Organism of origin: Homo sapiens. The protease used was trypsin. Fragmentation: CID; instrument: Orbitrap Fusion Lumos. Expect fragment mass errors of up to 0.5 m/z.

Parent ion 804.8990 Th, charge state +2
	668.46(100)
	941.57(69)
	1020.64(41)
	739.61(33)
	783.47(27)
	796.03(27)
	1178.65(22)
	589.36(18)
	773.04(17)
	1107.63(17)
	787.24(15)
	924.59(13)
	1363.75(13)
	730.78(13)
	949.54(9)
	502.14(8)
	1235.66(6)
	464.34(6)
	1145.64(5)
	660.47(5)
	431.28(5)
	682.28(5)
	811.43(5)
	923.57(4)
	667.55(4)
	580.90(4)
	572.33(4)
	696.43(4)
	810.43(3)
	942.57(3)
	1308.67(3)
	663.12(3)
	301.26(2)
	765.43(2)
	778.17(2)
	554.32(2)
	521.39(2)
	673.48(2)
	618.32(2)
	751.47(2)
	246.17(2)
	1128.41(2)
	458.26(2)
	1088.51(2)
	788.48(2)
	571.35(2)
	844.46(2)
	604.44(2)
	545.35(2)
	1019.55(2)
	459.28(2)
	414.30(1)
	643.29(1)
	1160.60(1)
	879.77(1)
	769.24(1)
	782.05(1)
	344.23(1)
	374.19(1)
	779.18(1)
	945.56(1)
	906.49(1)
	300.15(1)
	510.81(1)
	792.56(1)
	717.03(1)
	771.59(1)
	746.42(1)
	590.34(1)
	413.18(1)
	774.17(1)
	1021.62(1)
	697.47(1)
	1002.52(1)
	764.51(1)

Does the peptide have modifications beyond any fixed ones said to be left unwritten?
Yes. Present: a TMT 6/10/11-plex tag on the N-terminus and oxidation on M4.

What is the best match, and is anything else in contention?
(tmt)-AYGM(ox)PPSASAGQNL (99%)

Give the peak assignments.
301.26 -> b1, 431.28 -> y4, 464.34 -> b2, 521.39 -> b3, 572.33 -> y6-17, 589.36 -> y6, 590.34 -> y6 13C, 660.47 -> y7, 668.46 -> b4, 765.43 -> b5, 796.03 -> p-18^2, 923.57 -> y10-18, 924.59 -> y10-17, 941.57 -> y10, 942.57 -> y10 13C, 949.54 -> b7, 1020.64 -> b8, 1021.62 -> b8 13C, 1107.63 -> b9, 1145.64 -> y12, 1178.65 -> b10, 1235.66 -> b11, 1308.67 -> y13, 1363.75 -> b12

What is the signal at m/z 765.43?
Identity of m/z 765.43: b5 - the first 5 residues (AYGMP), charge 1+.